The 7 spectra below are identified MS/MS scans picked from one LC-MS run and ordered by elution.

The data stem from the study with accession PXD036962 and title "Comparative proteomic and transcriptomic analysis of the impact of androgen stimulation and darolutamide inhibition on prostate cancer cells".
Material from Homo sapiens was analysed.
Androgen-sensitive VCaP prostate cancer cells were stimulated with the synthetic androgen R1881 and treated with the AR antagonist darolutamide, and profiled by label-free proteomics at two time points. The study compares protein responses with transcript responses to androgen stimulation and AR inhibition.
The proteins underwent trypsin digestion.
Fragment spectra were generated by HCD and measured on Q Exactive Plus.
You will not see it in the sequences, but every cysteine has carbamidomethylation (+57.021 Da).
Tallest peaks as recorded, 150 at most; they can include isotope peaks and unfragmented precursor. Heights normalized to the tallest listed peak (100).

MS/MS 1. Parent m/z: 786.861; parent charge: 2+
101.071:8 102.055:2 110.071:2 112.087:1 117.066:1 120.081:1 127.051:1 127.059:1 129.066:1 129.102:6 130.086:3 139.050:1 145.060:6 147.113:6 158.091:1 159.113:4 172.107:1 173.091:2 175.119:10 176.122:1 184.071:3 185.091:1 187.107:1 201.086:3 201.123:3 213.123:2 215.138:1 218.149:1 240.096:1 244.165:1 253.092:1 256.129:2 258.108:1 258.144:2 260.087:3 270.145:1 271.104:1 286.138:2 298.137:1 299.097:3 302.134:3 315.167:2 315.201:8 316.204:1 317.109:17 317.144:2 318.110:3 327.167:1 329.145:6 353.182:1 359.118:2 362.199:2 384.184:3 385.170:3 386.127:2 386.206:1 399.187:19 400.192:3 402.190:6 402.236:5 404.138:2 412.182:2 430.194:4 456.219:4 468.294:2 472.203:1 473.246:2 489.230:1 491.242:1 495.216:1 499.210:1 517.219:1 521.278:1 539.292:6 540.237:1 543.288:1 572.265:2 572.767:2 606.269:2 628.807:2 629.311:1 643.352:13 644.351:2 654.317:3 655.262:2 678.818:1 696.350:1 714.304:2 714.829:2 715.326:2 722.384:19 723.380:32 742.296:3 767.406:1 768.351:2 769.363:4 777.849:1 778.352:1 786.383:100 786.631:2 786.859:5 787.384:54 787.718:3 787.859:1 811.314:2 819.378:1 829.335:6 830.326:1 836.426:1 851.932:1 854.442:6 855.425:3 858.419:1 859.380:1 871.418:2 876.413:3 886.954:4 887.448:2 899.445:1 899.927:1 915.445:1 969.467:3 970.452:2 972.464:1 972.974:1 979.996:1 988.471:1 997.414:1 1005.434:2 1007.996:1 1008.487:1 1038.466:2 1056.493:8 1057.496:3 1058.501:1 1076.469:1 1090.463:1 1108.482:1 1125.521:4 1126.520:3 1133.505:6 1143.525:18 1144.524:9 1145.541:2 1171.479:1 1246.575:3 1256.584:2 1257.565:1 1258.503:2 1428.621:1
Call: GSGDISSDSIDHSPAK
Reliability: almost certain
Cleavages seen: 13 of 15
Protein's organism: Homo sapiens
Fragment assignments:
m/z 147.11: y1
m/z 218.15: y2
m/z 315.20: y3
m/z 402.24: y4
m/z 539.29: y5
m/z 654.32: y6
m/z 767.41: y7
m/z 854.44: y8
m/z 969.47: y9
m/z 1056.49: y10
m/z 1143.53: y11
m/z 572.27: y11^2+
m/z 628.81: y12^2+
m/z 714.83: y14^2+
m/z 145.06: b2
m/z 317.11: b4
m/z 430.19: b5
m/z 517.22: b6
m/z 1171.48: b12
m/z 1258.50: b13
m/z 129.10: y1-H2O
m/z 130.09: y1-NH3
m/z 201.12: y2-NH3
m/z 521.28: y5-H2O
m/z 836.43: y8-H2O
m/z 1038.47: y10-H2O
m/z 1125.52: y11-H2O
m/z 127.05: b2-H2O
m/z 184.07: b3-H2O
m/z 299.10: b4-H2O
m/z 412.18: b5-H2O
m/z 499.21: b6-H2O
m/z 117.07: a2
m/z 489.23: a6
m/z 777.85: prec-H2O^2+
m/z 778.35: prec-NH3^2+
m/z 786.86: prec^2+
m/z 256.13: internal-SPA
m/z 260.09: internal-SGD
m/z 286.14: internal-GDI
m/z 110.07: Imm-H
m/z 316.20: y3 iso1
m/z 318.11: b4 iso1
m/z 572.77: y11^2+ iso1
m/z 629.31: y12^2+ iso1
m/z 715.33: y14^2+ iso1
m/z 1057.50: y10 iso1
m/z 1058.50: y10 iso2
m/z 1126.52: y11-H2O iso1
m/z 1144.52: y11 iso1

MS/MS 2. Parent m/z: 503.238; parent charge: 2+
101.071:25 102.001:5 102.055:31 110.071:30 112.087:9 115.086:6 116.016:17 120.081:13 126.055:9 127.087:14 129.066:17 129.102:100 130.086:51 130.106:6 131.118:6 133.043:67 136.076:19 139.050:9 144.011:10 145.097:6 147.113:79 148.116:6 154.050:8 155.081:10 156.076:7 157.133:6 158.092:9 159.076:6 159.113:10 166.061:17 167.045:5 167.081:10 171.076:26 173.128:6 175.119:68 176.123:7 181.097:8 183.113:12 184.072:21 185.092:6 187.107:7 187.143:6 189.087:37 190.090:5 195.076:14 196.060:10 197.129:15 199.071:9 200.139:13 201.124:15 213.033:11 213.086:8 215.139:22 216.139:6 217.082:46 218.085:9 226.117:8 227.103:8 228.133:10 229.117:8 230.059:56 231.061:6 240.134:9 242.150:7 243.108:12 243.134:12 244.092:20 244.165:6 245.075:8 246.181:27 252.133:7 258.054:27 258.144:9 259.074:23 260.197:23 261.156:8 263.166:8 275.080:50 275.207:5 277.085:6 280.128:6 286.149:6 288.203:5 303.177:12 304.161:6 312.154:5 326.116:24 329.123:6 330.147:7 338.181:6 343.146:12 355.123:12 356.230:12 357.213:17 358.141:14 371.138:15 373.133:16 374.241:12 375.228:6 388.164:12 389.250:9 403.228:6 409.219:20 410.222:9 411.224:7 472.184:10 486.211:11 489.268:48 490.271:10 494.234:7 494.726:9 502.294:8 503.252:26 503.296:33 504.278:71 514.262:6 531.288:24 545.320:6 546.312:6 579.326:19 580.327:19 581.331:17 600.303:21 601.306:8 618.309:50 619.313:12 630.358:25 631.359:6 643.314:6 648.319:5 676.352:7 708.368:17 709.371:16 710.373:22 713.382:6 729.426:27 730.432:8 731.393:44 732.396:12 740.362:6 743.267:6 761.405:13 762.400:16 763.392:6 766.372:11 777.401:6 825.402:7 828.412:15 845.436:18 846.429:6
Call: CNLEDQVK
Reliability: almost certain
Cleavages seen: 7 of 7
Protein's organism: Homo sapiens
Fragment assignments:
m/z 147.11: y1
m/z 246.18: y2
m/z 374.24: y3
m/z 489.27: y4
m/z 618.31: y5
m/z 731.39: y6
m/z 845.44: y7
m/z 275.08: b2
m/z 388.16: b3
m/z 129.10: y1-H2O
m/z 130.09: y1-NH3
m/z 356.23: y3-H2O
m/z 357.21: y3-NH3
m/z 600.30: y5-H2O
m/z 713.38: y6-H2O
m/z 828.41: y7-NH3
m/z 258.05: b2-NH3
m/z 371.14: b3-NH3
m/z 743.27: b6-NH3
m/z 133.04: a1
m/z 494.23: prec-H2O^2+
m/z 494.73: prec-NH3^2+
m/z 355.12: internal-EDQ-H2O
m/z 373.13: internal-EDQ
m/z 101.07: Imm-Q
m/z 102.06: Imm-E
m/z 130.11: y1-H2O iso1
m/z 148.12: y1 iso1
m/z 490.27: y4 iso1
m/z 601.31: y5-H2O iso1
m/z 619.31: y5 iso1
m/z 732.40: y6 iso1

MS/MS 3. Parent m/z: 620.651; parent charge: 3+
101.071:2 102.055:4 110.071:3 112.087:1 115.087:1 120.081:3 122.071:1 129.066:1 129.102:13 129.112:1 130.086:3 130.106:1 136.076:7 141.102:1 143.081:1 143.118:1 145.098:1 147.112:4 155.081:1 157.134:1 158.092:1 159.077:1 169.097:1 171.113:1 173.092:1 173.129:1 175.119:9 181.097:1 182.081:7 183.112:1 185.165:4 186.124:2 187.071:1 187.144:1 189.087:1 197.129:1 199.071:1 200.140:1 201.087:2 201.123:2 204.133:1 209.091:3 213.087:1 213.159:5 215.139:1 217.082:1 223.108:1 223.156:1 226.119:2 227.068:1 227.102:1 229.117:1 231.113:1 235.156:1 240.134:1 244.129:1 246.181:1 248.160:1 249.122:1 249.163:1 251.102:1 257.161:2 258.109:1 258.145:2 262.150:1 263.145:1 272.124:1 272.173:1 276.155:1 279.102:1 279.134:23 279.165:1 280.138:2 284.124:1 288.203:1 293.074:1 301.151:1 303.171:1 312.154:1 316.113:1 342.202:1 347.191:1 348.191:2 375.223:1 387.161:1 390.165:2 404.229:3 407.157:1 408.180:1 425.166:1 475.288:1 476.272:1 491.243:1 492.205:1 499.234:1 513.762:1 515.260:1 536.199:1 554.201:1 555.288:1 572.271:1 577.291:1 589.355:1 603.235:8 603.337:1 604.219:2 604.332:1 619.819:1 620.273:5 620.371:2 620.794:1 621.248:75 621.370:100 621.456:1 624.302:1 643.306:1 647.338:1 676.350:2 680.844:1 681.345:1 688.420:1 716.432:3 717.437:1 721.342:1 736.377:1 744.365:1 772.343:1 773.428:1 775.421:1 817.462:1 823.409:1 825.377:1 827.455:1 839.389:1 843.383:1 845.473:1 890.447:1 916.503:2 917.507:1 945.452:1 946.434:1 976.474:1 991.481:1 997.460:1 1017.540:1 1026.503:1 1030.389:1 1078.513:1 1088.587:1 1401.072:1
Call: GKDAEAAEATAEGALKAEK
Reliability: highly likely
Cleavages seen: 13 of 18
Protein's organism: Homo sapiens
Fragment assignments:
m/z 147.11: y1
m/z 276.16: y2
m/z 347.19: y3
m/z 475.29: y4
m/z 716.43: y7
m/z 845.47: y8
m/z 916.50: y9
m/z 1088.59: y11
m/z 186.12: b2
m/z 301.15: b3
m/z 572.27: b6
m/z 643.31: b7
m/z 772.34: b8
m/z 843.38: b9
m/z 129.10: y1-H2O
m/z 130.09: y1-NH3
m/z 258.15: y2-H2O
m/z 827.46: y8-H2O
m/z 736.38: y15-NH3^2+
m/z 169.10: b2-NH3
m/z 284.12: b3-NH3
m/z 825.38: b9-H2O
m/z 997.46: b11-H2O
m/z 499.23: b11-H2O^2+
m/z 102.06: Imm-E
m/z 130.11: y1-H2O iso1
m/z 717.44: y7 iso1
m/z 917.51: y9 iso1

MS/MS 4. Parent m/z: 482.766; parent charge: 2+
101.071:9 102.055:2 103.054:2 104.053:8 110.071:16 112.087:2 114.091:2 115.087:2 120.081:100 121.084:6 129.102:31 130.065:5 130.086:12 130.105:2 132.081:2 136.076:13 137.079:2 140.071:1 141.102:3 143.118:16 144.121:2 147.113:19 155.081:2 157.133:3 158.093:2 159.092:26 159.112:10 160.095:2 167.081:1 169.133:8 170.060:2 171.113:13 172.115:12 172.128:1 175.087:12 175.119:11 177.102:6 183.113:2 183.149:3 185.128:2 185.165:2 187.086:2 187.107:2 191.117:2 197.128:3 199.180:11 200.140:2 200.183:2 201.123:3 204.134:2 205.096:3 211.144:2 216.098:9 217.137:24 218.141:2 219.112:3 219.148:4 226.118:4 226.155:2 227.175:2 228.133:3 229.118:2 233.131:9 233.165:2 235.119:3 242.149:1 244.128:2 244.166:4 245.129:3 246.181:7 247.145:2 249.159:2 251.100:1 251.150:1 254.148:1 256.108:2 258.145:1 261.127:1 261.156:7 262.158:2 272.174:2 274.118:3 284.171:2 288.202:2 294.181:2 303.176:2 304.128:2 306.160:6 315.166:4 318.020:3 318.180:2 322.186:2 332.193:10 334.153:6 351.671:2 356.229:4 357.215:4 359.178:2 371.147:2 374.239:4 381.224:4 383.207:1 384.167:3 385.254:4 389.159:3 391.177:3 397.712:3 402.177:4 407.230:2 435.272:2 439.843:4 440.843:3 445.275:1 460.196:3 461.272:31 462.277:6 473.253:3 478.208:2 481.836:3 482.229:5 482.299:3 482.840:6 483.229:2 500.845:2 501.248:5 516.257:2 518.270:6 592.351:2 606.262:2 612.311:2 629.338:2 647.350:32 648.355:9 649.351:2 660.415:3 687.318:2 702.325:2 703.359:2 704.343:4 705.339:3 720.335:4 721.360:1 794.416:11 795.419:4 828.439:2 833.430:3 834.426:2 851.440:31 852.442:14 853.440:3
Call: LGFWSQVK
Reliability: almost certain
Cleavages seen: 7 of 7
Protein's organism: Homo sapiens
Fragment assignments:
m/z 147.11: y1
m/z 246.18: y2
m/z 374.24: y3
m/z 461.27: y4
m/z 647.35: y5
m/z 794.42: y6
m/z 397.71: y6^2+
m/z 851.44: y7
m/z 171.11: b2
m/z 318.18: b3
m/z 129.10: y1-H2O
m/z 130.09: y1-NH3
m/z 356.23: y3-H2O
m/z 357.22: y3-NH3
m/z 629.34: y5-H2O
m/z 833.43: y7-H2O
m/z 702.33: b6-NH3
m/z 143.12: a2
m/z 177.10: internal-GF-CO
m/z 200.14: internal-QV-CO
m/z 205.10: internal-GF
m/z 216.10: internal-SQ
m/z 228.13: internal-QV
m/z 256.11: internal-WS-H2O
m/z 274.12: internal-WS
m/z 306.16: internal-FW-CO
m/z 315.17: internal-SQV
m/z 334.15: internal-FW
m/z 384.17: internal-WSQ-H2O
m/z 391.18: internal-GFW
m/z 402.18: internal-WSQ
m/z 478.21: internal-GFWS
m/z 501.25: internal-WSQV
m/z 101.07: Imm-Q
m/z 120.08: Imm-F
m/z 159.09: Imm-W
m/z 121.08: Imm-F iso1
m/z 130.11: y1-H2O iso1
m/z 144.12: a2 iso1
m/z 160.10: Imm-W iso1
m/z 462.28: y4 iso1
m/z 648.36: y5 iso1
m/z 795.42: y6 iso1
m/z 834.43: y7-H2O iso1
m/z 852.44: y7 iso1
m/z 853.44: y7 iso2

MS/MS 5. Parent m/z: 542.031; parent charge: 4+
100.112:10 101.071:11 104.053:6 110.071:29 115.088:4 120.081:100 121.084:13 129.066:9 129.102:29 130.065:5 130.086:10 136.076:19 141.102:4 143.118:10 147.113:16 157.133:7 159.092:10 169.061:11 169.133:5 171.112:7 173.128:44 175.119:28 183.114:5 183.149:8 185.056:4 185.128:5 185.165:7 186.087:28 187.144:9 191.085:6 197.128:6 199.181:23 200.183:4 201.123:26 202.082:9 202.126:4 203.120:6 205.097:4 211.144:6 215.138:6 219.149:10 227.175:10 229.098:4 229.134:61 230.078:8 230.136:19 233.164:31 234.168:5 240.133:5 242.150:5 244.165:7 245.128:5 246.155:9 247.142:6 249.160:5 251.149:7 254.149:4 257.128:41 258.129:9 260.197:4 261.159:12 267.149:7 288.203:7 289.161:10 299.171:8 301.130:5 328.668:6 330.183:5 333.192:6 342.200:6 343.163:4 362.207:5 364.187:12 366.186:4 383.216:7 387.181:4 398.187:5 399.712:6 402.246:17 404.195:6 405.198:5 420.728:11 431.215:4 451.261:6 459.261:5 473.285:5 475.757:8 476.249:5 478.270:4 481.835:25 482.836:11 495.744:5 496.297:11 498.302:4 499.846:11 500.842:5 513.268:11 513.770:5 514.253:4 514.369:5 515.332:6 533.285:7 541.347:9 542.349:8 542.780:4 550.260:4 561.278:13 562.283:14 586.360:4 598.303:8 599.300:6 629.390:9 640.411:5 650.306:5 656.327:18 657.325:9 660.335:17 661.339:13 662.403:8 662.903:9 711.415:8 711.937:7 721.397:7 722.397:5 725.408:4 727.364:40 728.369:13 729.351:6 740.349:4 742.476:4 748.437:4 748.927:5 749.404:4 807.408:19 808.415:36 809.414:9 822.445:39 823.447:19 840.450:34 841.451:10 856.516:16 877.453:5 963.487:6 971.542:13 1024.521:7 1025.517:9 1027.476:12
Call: SLLHM[+15.9949]ISNDIGQLACLHAR
Reliability: almost certain
Cleavages seen: 13 of 18
Protein's organism: Homo sapiens
Fragment assignments:
m/z 175.12: y1
m/z 246.16: y2
m/z 383.22: y3
m/z 496.30: y4
m/z 656.33: y5
m/z 328.67: y5^2+
m/z 727.36: y6
m/z 364.19: y6^2+
m/z 840.45: y7
m/z 420.73: y7^2+
m/z 513.27: y9^2+
m/z 201.12: b2
m/z 451.26: b4
m/z 598.30: b5
m/z 399.71: b7^2+
m/z 1027.48: b9
m/z 366.19: y3-NH3
m/z 476.25: y8-NH3^2+
m/z 183.11: b2-H2O
m/z 963.49: b9-CH4SO
m/z 173.13: a2
m/z 299.17: internal-IGQ
m/z 343.16: internal-NDI
m/z 398.19: internal-LHM[+15.9949]
m/z 101.07: Imm-Q
m/z 104.05: Imm-M
m/z 110.07: Imm-H
m/z 202.13: b2 iso1
m/z 513.77: y9^2+ iso1
m/z 657.33: y5 iso1
m/z 728.37: y6 iso1
m/z 841.45: y7 iso1

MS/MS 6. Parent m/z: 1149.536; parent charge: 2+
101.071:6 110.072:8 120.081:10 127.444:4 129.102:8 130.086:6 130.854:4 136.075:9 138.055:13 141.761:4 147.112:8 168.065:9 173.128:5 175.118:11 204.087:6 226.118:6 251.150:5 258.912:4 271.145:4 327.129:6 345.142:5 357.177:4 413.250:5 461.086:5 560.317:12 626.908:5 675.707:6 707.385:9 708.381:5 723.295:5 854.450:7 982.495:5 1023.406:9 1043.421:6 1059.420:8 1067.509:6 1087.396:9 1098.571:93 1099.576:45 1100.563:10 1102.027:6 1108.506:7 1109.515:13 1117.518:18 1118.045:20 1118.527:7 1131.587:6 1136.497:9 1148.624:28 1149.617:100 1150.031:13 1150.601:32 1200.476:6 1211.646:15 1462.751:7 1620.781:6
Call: [+42.0106]-ASSGM[+15.9949]ADSANHLPFFFGNITR
Reliability: highly likely
Cleavages seen: 8 of 20
Protein's organism: Homo sapiens
Fragment assignments:
m/z 175.12: y1
m/z 560.32: y5
m/z 707.39: y6
m/z 854.45: y7
m/z 1098.57: y9
m/z 1211.65: y10
m/z 1462.75: y12
m/z 345.14: b4
m/z 1087.40: b11
m/z 1200.48: b12
m/z 327.13: b4-H2O
m/z 1023.41: b11-CH4SO
m/z 1136.50: b12-CH4SO
m/z 1059.42: a11
m/z 251.15: internal-HL
m/z 110.07: Imm-H
m/z 120.08: Imm-F
m/z 1099.58: y9 iso1

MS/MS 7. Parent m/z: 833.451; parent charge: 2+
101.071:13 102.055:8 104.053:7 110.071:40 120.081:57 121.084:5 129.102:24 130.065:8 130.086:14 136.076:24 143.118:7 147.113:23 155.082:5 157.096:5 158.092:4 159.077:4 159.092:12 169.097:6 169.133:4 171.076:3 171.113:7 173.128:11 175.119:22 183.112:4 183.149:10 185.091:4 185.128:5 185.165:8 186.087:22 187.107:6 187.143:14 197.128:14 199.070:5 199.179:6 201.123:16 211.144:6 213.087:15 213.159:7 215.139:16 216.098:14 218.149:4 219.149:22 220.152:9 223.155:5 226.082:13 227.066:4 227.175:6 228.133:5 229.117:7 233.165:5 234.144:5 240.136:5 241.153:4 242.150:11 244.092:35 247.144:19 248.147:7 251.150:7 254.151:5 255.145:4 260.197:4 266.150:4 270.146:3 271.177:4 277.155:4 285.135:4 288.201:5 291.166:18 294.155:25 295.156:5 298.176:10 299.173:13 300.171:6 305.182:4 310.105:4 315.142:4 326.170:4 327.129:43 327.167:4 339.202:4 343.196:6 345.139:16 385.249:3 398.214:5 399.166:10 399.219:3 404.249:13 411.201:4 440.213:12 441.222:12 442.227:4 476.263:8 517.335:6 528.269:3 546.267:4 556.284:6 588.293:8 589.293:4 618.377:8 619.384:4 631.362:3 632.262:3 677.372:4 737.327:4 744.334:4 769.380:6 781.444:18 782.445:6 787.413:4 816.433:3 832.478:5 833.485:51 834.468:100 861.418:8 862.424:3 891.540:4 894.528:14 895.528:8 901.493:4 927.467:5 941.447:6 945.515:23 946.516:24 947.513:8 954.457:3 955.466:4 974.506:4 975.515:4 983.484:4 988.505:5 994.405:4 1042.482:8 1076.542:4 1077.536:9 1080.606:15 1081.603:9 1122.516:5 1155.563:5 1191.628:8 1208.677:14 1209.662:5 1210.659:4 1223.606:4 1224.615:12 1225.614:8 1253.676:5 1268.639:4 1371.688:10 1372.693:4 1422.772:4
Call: NETIQWLYTLIGSK
Reliability: almost certain
Cleavages seen: 11 of 13
Protein's organism: Homo sapiens
Fragment assignments:
m/z 147.11: y1
m/z 234.14: y2
m/z 291.17: y3
m/z 404.25: y4
m/z 517.34: y5
m/z 618.38: y6
m/z 781.44: y7
m/z 894.53: y8
m/z 1080.61: y9
m/z 244.09: b2
m/z 345.14: b3
m/z 129.10: y1-H2O
m/z 130.09: y1-NH3
m/z 1191.63: y10-NH3
m/z 226.08: b2-H2O
m/z 227.07: b2-NH3
m/z 327.13: b3-H2O
m/z 440.21: b4-H2O
m/z 216.10: a2
m/z 343.20: internal-TIQ
m/z 101.07: Imm-Q
m/z 102.06: Imm-E
m/z 136.08: Imm-Y
m/z 159.09: Imm-W
m/z 619.38: y6 iso1
m/z 782.45: y7 iso1
m/z 895.53: y8 iso1
m/z 1081.60: y9 iso1